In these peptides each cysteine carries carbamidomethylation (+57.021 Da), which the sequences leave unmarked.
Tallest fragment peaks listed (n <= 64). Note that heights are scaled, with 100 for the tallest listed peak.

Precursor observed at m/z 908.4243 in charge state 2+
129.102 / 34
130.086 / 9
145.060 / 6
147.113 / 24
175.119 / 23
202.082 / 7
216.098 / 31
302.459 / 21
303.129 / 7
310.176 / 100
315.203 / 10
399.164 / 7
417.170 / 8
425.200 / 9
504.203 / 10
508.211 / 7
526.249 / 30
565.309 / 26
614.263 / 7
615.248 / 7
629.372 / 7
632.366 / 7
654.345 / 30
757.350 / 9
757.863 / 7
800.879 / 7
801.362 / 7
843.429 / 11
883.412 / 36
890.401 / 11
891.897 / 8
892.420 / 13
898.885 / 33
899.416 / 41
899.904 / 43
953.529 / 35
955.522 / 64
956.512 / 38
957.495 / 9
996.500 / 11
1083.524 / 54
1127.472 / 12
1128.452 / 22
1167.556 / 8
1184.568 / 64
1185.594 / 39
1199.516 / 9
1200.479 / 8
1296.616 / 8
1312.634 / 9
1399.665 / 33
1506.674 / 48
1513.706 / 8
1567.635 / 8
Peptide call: SGASNSQTSLNDKTDYK (confidence 99%)
Modifications: none; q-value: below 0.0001; Protein match: Myosin-IA (100122677, A0A7M7QSM4); Location: 231-247; Protein's organism: Nasonia vitripennis; Order not shown by the fragments: S1-G2, N11-D12
Peak identities: y1 (147.11) | y2 (310.18) | y3 (425.20) | y4 (526.25) | y5 (654.35) | y7 (883.41) | y8 (996.50) | y9 (1083.52) | y10 (1184.57) | y11 (1312.63) | y12 (1399.67) | y13 (1513.71) | y13++ (757.35) | y14++ (800.88) | b2 (145.06) | b3 (216.10) | b4 (303.13) | b5 (417.17) | b6 (504.20) | b15 (1506.67) | y1-H2O (129.10) | y1-NH3 (130.09) | y10-NH3 (1167.56) | b5-H2O (399.16) | precursor-H2O++ (899.42) | precursor-NH3++ (899.90) | int(SN) (202.08)

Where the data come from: The sample is from Nasonia vitripennis. Digestion: trypsin. What were the spectra measured on? Q Exactive HF.